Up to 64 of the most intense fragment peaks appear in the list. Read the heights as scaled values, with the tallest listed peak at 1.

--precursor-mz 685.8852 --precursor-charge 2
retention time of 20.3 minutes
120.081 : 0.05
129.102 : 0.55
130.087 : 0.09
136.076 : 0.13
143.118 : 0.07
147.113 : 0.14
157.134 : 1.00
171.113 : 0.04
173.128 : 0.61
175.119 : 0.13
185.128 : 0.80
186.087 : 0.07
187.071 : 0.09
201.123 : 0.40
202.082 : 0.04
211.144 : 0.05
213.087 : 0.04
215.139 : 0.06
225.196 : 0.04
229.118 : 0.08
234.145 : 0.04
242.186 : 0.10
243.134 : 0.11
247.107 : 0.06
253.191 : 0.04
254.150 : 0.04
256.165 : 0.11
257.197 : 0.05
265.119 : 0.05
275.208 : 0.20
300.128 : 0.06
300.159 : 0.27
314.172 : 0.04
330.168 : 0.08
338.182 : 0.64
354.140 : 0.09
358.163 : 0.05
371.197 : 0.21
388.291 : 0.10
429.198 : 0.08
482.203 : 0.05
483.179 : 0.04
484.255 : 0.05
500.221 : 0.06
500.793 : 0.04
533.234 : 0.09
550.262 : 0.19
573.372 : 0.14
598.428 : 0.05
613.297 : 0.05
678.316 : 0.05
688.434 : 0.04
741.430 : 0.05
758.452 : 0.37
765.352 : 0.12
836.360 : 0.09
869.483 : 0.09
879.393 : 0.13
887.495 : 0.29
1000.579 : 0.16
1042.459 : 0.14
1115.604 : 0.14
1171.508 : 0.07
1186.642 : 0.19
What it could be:
* ALADLEANGQIKK	99%
Bonds covered: 9 of 12 | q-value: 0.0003
Peaks accounted for: [(147.113, "y1"), (275.208, "y2"), (388.291, "y3"), (573.372, "y5"), (758.452, "y7"), (887.495, "y8"), (1000.579, "y9"), (500.793, "y9 2+"), (1115.604, "y10"), (1186.642, "y11"), (185.128, "b2"), (256.165, "b3"), (371.197, "b4"), (129.102, "y1-H2O"), (130.087, "y1-NH3"), (257.197, "y2-H2O"), (741.430, "y7-NH3"), (869.483, "y8-H2O"), (157.134, "a2"), (186.087, "internal AN"), (187.071, "internal AD"), (215.139, "internal LE-CO"), (229.118, "internal DL"), (242.186, "internal IK"), (243.134, "internal LE"), (300.128, "internal NGQ"), (314.172, "internal LEA"), (358.163, "internal DLE"), (429.198, "internal ADLE")]
Likely also present: SLEYNSQPDYR, charge 2, m/z 686.31; its peaks: y1 175.119, b2 201.123, b3 330.168, y2 338.182, y4 550.262, y5 678.316, y6 765.352, y7 879.393, y8 1042.459, y9 1171.508

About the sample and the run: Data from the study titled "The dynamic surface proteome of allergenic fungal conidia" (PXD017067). The sample: organism: Alternaria alternata; material: resting conidia. For digestion, trypsin was used. The spectra were recorded on Q Exactive.